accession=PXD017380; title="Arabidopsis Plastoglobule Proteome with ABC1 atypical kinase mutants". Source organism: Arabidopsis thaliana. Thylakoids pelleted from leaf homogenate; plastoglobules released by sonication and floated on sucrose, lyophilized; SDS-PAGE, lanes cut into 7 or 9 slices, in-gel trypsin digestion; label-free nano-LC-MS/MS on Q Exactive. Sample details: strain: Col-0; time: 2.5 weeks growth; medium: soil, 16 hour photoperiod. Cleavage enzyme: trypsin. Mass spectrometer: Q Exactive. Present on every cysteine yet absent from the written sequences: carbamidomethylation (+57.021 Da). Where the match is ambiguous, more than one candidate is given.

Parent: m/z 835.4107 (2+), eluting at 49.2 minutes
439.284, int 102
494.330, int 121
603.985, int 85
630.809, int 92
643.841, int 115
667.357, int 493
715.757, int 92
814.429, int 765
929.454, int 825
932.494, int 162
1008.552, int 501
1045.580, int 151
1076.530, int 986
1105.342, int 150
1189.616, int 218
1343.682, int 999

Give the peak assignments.
643.841 y10++, 667.357 y5, 814.429 y6, 929.454 y7, 1076.530 y8, 1189.616 y9, 1343.682 y11

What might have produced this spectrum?
YYGPLFDFPFFTR 99%

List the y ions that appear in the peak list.
y5, y6, y7, y8, y9, y10 and y11.

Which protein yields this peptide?
ATP-dependent helicase BRM (BRM, Q6EVK6), residues 651 to 663; it is shared, with other genes numbering 3.

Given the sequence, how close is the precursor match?
Computed m/z 835.4061, giving +5.5 ppm error.

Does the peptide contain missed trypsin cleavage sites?
No missed cleavages.